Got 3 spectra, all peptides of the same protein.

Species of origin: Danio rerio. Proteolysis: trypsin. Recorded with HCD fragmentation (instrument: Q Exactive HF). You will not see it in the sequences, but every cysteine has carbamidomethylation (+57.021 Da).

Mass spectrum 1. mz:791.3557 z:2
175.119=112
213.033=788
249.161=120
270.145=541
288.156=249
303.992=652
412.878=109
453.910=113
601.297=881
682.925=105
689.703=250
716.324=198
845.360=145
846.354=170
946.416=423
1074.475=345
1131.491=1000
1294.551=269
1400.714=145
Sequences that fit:
- SSLYGGATEDPEEAR [99%]
Peak labels:
175.119=112 <y1>
213.033=788 <?>
249.161=120 <?>
270.145=541 <b3-H2O>
288.156=249 <b3>
303.992=652 <?>
412.878=109 <?>
453.910=113 <?>
601.297=881 <y5>
682.925=105 <?>
689.703=250 <?>
716.324=198 <y6>
845.360=145 <y7>
846.354=170 <?>
946.416=423 <y8>
1074.475=345 <y10>
1131.491=1000 <y11>
1294.551=269 <y12>
1400.714=145 <?>

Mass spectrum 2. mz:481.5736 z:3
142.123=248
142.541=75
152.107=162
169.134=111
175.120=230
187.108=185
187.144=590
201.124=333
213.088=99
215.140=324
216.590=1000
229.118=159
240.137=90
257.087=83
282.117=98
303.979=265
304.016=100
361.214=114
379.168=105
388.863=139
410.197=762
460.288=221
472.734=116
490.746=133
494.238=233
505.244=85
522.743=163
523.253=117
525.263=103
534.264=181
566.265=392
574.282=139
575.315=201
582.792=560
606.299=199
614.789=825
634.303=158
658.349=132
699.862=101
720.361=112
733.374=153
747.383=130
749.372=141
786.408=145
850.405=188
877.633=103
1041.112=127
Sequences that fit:
- LTPSGHQM[Oxidation]DVSVR [99%]
Peak labels:
142.123=248 <?>
142.541=75 <?>
152.107=162 <?>
169.134=111 <?>
175.120=230 <y1>
187.108=185 <?>
187.144=590 <a2>
201.124=333 <?>
213.088=99 <?>
215.140=324 <b2>
216.590=1000 <?>
229.118=159 <?>
240.137=90 <?>
257.087=83 <?>
282.117=98 <?>
303.979=265 <?>
304.016=100 <?>
361.214=114 <y3>
379.168=105 <?>
388.863=139 <?>
410.197=762 <y11^3>
460.288=221 <y4>
472.734=116 <?>
490.746=133 <y9-CH4SO^2>
494.238=233 <y8^2>
505.244=85 <?>
522.743=163 <y9^2>
523.253=117 <?>
525.263=103 <?>
534.264=181 <y10-CH4SO^2>
566.265=392 <y10^2>
574.282=139 <?>
575.315=201 <y5>
582.792=560 <y11-CH4SO^2>
606.299=199 <?>
614.789=825 <y11^2>
634.303=158 <?>
658.349=132 <y6-CH4SO>
699.862=101 <?>
720.361=112 <?>
733.374=153 <?>
747.383=130 <?>
749.372=141 <?>
786.408=145 <y7-CH4SO>
850.405=188 <y7>
877.633=103 <?>
1041.112=127 <?>

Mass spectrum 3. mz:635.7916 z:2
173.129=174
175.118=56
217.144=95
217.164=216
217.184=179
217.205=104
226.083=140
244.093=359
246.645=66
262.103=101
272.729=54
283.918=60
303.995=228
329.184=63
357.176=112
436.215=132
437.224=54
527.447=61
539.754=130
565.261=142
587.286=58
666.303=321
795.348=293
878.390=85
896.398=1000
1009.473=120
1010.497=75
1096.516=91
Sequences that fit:
- SSSITETESSSR [99%]
Peak labels:
173.129=174 <?>
175.118=56 <y1>
217.144=95 <?>
217.164=216 <?>
217.184=179 <?>
217.205=104 <?>
226.083=140 <?>
244.093=359 <b3-H2O>
246.645=66 <?>
262.103=101 <b3>
272.729=54 <?>
283.918=60 <?>
303.995=228 <?>
329.184=63 <?>
357.176=112 <b4-H2O>
436.215=132 <y4>
437.224=54 <?>
527.447=61 <?>
539.754=130 <y10-H2O^2>
565.261=142 <y5>
587.286=58 <?>
666.303=321 <y6>
795.348=293 <y7>
878.390=85 <y8-H2O>
896.398=1000 <y8>
1009.473=120 <y9>
1010.497=75 <?>
1096.516=91 <y10>

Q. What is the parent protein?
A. Uncharacterized protein misp3 (misp3, A0A8M1QUZ6).

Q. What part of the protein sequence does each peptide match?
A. SSSITETESSSR (231-242), SSLYGGATEDPEEAR (704-718), LTPSGHQMDVSVR (754-766).

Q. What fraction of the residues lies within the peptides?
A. covered=40; length=818 residues; coverage=5%